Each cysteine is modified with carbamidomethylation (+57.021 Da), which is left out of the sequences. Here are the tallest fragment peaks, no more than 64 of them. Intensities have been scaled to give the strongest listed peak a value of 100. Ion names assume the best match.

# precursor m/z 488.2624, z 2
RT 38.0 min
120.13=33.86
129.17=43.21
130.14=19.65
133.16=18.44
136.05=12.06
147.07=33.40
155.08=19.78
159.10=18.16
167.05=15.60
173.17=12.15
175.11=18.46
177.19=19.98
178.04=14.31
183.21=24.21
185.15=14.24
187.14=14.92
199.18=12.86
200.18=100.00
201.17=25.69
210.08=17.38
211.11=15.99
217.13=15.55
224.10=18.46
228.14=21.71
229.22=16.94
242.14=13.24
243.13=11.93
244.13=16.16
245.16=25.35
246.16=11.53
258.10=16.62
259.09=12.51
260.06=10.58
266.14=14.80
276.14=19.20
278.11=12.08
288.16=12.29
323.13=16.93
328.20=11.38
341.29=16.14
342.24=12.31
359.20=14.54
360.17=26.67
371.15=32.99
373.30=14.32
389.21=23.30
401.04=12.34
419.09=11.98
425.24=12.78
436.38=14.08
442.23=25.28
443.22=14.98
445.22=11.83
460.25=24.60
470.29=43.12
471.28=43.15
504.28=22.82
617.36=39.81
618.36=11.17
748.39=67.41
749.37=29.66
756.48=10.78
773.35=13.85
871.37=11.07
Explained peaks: 129.17 y1-H2O+, 147.07 y1+, 200.18 a2+, 210.08 b2-H2O+, 228.14 b2+, 258.10 y2-H2O+, 276.14 y2+, 359.20 b3+, 371.15 y3-H2O+, 389.21 y3+, 504.28 y4+, 617.36 y5+, 618.36 y5+ isotope, 748.39 y6+, 749.37 y6+ isotope
Shortlist:
1. NLMIDIQ[+0.9840]K - secure
Chemical formula: C42H74N10O14S | Calculated monoisotopic mass: 974.5107 Da | Share of listed intensity explained: 37% | Species: Homo sapiens | Measured neutral mass: 974.510 Da | Order taken from the database: N1-L2

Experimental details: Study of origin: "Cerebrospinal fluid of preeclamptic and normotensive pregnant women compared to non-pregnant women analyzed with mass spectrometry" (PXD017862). Biological source: Homo sapiens. Experimental condition: material: cerebrospinal fluid. Cleaved with trypsin. Spectra were acquired by HCD fragmentation; the instrument was Orbitrap Fusion Lumos. Fragments were measured at unit resolution, so match them within 0.5 m/z.